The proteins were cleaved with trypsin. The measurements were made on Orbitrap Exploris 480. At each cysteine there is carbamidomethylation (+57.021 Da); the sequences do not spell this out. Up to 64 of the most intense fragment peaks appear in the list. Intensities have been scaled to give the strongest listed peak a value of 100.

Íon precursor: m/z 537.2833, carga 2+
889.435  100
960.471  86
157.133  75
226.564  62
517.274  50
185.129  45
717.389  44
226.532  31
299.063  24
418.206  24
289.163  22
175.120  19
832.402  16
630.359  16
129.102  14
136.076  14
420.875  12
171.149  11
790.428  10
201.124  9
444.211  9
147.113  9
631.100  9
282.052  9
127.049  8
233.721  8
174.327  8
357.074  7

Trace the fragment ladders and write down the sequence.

Precursor record: m/z 537.2833 | charge 2+ | neutral mass 1072.552 Da.

From the C-terminus, the y series, with water plus one proton (19.018) as its origin:
y1 175.120: +156.102 = R
y ion 289.163: +114.043 = tentatively N, or G + G
y ion 418.206: +129.043 = E
y ion 517.274: +99.068 = V
y ion 630.359: +113.085 = L/I
y ion 717.389: +87.030 = S
y ion 832.402: +115.013 = D
y ion 889.435: +57.033 = G
y ion 960.471: +71.036 = A
What remains between the final y ion and the whole peptide (MH+)? 113.09 = L/I

b-ion ladder, read starting at the N-terminus, from a single proton (1.007):
b2 185.129: +184.122 = possibly A + L/I (order not shown)
b ion 444.211: +259.082 = possibly C(+57.02) + V, or M + Q (order not shown)

These singly charged ions give only part of the sequence: LAGDSLVE[114.043 Da]R. L = Leu or Ile.

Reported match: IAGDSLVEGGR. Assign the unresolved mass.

Gap 114.043 -> GG (114.043)
Total: 1072.551 Da calculated, 1072.552 Da from the precursor.

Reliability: 99%
Assignments:
ion	m/z
y1	175.12
y3	289.16
y4	418.21
y5	517.27
y6	630.36
y7	717.39
y8	832.40
y9	889.44
y10	960.47
b2	185.13
b5	444.21
a2	157.13
internal-SL	201.12